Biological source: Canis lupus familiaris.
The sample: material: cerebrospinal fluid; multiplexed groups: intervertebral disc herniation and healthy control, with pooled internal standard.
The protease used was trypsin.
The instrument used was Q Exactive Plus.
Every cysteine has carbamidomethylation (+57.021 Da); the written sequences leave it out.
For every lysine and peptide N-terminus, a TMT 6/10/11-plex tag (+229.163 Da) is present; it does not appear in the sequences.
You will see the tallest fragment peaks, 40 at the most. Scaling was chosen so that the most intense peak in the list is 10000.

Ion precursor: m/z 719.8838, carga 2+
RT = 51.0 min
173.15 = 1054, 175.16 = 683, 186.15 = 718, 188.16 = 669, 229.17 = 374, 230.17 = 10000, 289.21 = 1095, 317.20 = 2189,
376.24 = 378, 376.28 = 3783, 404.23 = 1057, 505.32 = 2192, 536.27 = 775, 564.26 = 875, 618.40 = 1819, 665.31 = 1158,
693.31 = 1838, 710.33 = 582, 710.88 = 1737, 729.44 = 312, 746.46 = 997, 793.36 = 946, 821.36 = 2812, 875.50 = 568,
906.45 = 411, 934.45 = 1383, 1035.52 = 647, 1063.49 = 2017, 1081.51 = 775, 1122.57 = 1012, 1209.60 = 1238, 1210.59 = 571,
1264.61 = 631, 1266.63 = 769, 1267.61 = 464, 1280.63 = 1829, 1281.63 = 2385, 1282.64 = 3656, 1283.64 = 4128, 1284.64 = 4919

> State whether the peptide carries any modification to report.
Modifications to report: none.

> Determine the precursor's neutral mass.
The m/z less the proton mass (1.00728), all multiplied by 2, is 1437.753 Da.

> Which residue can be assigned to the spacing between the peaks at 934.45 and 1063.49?
Here the gap is 129.04, a match for glutamate (E) with its residue mass of 129.04.

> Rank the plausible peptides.
SSCEQLEK - 99%

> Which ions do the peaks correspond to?
376.28 is y(1), 505.32 is y(2), 618.40 is y(3), 746.46 is y(4), 875.50 is y(5), 1122.57 is y(7), 317.20 is b(1), 404.23 is b(2), 564.26 is b(3), 693.31 is b(4), 821.36 is b(5), 934.45 is b(6), 1063.49 is b(7), 729.44 is y(4)-NH3, 289.21 is a(1), 376.24 is a(2), 536.27 is a(3), 665.31 is a(4), 906.45 is a(6), 710.88 is prec-H2O++, 230.17 is tag ion

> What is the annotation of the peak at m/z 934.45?
At m/z 934.45: b(6), corresponding to the first 6 residues (SSCEQL), charge 1+.

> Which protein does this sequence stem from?
Angiotensinogen (AGT, A0A8C0NFU3), residues 102 to 109; it is shared, with other genes numbering 1.